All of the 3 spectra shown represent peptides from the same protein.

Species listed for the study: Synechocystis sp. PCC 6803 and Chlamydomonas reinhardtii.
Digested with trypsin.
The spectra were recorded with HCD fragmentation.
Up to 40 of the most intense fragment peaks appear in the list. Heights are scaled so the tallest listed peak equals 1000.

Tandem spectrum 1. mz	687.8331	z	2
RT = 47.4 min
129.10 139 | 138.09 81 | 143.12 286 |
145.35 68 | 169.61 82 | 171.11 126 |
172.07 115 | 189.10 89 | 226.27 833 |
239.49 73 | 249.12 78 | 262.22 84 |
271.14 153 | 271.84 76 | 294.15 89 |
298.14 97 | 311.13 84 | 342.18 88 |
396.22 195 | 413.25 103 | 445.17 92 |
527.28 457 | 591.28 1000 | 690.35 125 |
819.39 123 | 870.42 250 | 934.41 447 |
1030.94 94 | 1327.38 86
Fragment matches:
294.15	y2
591.28	y5
690.35	y6
819.39	y7
934.41	y8
171.11	b2
342.18	b4
129.10	y1-H2O
527.28	y5-CH4SO
870.42	y8-CH4SO
143.12	a2
172.07	internal-NG
271.14	internal-NGV
298.14	internal-PAE
445.17	internal-PAEM[Oxidation]
Best candidate: GLNGVDEVPAEM[Oxidation]K
Match probability: 0.99

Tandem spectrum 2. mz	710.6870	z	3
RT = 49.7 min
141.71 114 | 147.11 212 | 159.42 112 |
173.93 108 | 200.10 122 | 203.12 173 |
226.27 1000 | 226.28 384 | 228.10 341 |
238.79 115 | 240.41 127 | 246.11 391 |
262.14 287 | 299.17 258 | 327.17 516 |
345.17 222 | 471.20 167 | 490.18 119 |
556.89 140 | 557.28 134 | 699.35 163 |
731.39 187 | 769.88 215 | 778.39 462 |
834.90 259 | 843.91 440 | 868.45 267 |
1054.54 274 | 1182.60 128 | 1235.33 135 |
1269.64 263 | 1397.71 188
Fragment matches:
147.11	y1
262.14	y2
731.39	y6
868.45	y7
1054.54	y9
1182.60	y10
1269.64	y11
1397.71	y12
699.35	y12(2+)
778.39	y14(2+)
843.91	y15(2+)
246.11	b3
345.17	b4
769.88	y14-NH3(2+)
834.90	y15-H2O(2+)
228.10	b3-H2O
327.17	b4-H2O
557.28	b6-H2O
Best candidate: SGTVVMGTQSQSVHEQLVDK
Match probability: 0.99

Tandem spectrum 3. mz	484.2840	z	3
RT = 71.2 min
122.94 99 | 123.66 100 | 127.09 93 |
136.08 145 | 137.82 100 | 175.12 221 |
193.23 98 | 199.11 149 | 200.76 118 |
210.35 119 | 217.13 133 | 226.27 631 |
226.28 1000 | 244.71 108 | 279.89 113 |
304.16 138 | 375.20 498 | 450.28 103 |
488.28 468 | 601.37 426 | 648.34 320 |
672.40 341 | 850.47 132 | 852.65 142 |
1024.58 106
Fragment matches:
175.12	y1
304.16	y2
375.20	y3
488.28	y4
601.37	y5
672.40	y6
850.47	b8
648.34	b6-H2O
Best candidate: IHQSISIALLAER
Match probability: 0.99

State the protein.
Eukaryotic translation initiation factor 3 subunit E (CHLRE_12g498100v5, A8JGK5, Chlamydomonas reinhardtii).

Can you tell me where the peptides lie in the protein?
GLNGVDEVPAEMK (62-74), IHQSISIALLAER (347-359), SGTVVMGTQSQSVHEQLVDK (388-407).

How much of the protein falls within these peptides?
The covered part amounts to 46 of 428 residues (11%).